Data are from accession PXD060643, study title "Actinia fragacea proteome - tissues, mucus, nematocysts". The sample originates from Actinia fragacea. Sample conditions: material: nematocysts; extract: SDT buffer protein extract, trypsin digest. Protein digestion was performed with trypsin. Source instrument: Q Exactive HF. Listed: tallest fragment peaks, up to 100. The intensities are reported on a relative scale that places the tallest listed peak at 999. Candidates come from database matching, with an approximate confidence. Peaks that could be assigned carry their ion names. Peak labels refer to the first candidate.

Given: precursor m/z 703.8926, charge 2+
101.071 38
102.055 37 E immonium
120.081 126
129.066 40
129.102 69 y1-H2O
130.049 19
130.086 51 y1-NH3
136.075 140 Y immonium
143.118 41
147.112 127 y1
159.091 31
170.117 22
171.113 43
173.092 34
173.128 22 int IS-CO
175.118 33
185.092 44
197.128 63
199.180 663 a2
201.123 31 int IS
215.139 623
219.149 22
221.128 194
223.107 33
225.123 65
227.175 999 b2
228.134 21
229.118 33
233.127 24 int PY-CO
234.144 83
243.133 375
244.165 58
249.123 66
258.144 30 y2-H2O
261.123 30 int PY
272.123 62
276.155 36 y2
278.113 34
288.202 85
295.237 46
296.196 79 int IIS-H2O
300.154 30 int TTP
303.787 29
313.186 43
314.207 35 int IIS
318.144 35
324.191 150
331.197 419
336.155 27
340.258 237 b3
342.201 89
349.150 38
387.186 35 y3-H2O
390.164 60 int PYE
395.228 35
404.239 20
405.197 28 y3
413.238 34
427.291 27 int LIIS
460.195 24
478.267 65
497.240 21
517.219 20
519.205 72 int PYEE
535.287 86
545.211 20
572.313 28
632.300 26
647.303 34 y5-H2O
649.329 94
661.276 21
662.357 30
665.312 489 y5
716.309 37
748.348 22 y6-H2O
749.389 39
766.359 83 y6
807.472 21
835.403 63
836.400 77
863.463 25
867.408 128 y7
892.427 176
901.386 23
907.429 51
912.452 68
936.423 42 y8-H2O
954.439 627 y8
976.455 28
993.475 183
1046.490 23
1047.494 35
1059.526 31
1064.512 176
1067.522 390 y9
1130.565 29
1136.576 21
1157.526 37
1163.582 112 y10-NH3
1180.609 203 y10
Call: LLIISTTPYEEK (secure, 99%)
Molecular formula: C65H107N13O21
Intensity explained: 51%
Bonds covered: 9 of 11
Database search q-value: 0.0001
Protein match: RuvB-like helicase (LOC116286919, A0A6P8H128)
Location: 353-364
Precursor neutral mass: 1405.771 Da
Order not shown by the fragments: P8-Y9
Apparently also in the isolation window: TFSYAGFEMQPK/2 at m/z 703.33, with y2 244.165, b2 249.123, b3 336.155, y7 836.400, y8 907.429, y10 1157.526